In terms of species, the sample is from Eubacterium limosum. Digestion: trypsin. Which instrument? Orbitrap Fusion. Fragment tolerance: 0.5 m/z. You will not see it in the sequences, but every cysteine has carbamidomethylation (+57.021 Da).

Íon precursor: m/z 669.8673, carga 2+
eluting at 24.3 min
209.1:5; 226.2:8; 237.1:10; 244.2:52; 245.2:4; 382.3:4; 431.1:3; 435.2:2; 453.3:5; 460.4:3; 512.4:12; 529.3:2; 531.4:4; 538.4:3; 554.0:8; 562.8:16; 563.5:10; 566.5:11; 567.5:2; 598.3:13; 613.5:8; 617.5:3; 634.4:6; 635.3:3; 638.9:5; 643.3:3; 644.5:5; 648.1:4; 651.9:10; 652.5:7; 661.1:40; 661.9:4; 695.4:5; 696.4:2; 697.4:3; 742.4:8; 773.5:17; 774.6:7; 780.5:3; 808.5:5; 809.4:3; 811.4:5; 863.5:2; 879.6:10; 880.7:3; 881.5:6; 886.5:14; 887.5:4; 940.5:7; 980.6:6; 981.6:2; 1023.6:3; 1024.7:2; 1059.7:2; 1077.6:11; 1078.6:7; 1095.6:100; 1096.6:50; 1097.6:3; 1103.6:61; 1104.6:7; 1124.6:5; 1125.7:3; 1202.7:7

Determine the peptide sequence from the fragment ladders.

Precursor m/z = 669.8673, charge = 2+, neutral mass = 1337.720 Da.

From a start of water plus a proton (19.018), the y ions read from the C-terminal end:
y2 244.2: +225.2 = a gap, perhaps K/Q + P
y4 460.4: +216.2 = a gap, perhaps D + T, or E + S
y5 531.4: +71.0 = A
y6 644.5: +113.1 = L/I
y7 773.5: +129.0 = E
y8 886.5: +113.0 = L/I
y9 1023.6: +137.1 = H
y10 1124.6: +101.0 = T
The whole peptide (MH+) lies 214.1 above the last y ion, matching a gap, perhaps D + V, or L/I + T

b fragments, read from the N-terminus, starting with one proton (1.007):
b? 453.3: +452.3 = a gap (residues unknown)
b? 566.5: +113.2 = L/I
b? 695.4: +128.9 = E
b? 808.5: +113.1 = L/I
b? 879.6: +71.1 = A
b? 980.6: +101.0 = T
b? 1095.6: +115.0 = D
From the end of the b ladder to the whole peptide (MH+, less water): 225.1 = a gap, perhaps K/Q + P

Partial sequence: [gap 214.1]THLELATD[gap 225.2]. L = Leu or Ile.

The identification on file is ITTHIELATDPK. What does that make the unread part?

- IT: calculated 214.132, observed 214.1
- PK: calculated 225.148, observed 225.2
Peptide mass: 1337.719 Da (calculated).

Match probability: 99%
Peaks accounted for: y2-18 (226.2), y2 (244.2), b4-18 (435.2), b4 (453.3), y4 (460.4), y9^2+ (512.4), y5 (531.4), a5 (538.4), y10^2+ (562.8), b5 (566.5), b5 isotope (567.5), y11^2+ (613.5), y6 (644.5), precursor-18^2+ (661.1), b6 (695.4), b6 isotope (696.4), y7 (773.5), y7 isotope (774.6), b7 (808.5), b7 isotope (809.4), b8 (879.6), b8 isotope (880.7), y8 (886.5), y8 isotope (887.5), b9 (980.6), b9 isotope (981.6), y9 (1023.6), y9 isotope (1024.7), b10-18 (1077.6), b10-18 isotope (1078.6), b10 (1095.6), b10 isotope (1096.6), y10 (1124.6), y10 isotope (1125.7)